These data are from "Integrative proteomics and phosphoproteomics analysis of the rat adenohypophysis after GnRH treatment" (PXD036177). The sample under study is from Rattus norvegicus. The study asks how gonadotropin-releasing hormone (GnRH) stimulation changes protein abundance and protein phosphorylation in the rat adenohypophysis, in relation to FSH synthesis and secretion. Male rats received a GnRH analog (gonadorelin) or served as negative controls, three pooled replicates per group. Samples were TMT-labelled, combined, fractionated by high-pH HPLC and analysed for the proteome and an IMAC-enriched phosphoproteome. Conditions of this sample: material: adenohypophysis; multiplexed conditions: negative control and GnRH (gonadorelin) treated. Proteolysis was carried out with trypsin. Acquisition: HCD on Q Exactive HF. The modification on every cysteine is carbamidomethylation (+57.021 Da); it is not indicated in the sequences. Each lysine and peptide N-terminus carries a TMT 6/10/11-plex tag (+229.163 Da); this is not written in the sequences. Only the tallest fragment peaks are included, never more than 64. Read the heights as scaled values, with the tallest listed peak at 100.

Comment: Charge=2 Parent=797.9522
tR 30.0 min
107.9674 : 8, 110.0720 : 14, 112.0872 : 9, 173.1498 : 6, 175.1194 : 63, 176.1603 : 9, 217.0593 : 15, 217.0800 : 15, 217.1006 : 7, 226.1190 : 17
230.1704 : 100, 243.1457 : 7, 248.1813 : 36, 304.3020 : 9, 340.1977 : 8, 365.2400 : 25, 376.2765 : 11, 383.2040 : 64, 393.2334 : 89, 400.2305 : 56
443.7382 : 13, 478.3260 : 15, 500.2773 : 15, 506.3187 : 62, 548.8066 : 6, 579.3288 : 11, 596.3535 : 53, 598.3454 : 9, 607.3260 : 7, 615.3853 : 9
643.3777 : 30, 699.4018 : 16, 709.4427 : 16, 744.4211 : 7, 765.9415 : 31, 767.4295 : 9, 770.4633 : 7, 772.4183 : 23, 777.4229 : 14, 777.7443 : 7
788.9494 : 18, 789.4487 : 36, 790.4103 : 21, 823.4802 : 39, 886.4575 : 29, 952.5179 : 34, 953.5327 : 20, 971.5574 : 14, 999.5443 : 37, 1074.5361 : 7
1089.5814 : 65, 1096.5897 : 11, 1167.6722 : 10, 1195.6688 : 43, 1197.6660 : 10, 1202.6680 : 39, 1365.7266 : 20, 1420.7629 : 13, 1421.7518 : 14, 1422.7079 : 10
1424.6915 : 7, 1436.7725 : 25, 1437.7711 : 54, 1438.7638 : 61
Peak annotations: 110.0720 = imm. H, 112.0872 = imm. R-NH3, 175.1194 = y1, 226.1190 = internal PQ, 230.1704 = cleaved tag, 365.2400 = a1, 383.2040 = y3-NH3, 393.2334 = b1, 400.2305 = y3, 443.7382 = b5^2, 478.3260 = a2, 500.2773 = b6^2, 506.3187 = b2, 548.8066 = b7^2, 579.3288 = y5-NH3, 596.3535 = y5, 598.3454 = b8^2, 615.3853 = a3, 643.3777 = b3, 709.4427 = y6, 744.4211 = a4, 772.4183 = b4, 788.9494 = precursor-H2O^2, 823.4802 = y7, 886.4575 = b5, 952.5179 = y8, 971.5574 = a6, 999.5443 = b6, 1089.5814 = y9, 1096.5897 = b7, 1167.6722 = a8, 1195.6688 = b8, 1202.6680 = y10, 1420.7629 = b10
Peptide call: YLHENLPVPQR (confidence 0.99)
Mass error: +4.3 ppm
From protein: Delta-1-pyrroline-5-carboxylate synthase (Aldh18a1, A0A8I6AAN3)
Taxon: Rattus norvegicus
Precursor neutral mass: 1593.890 Da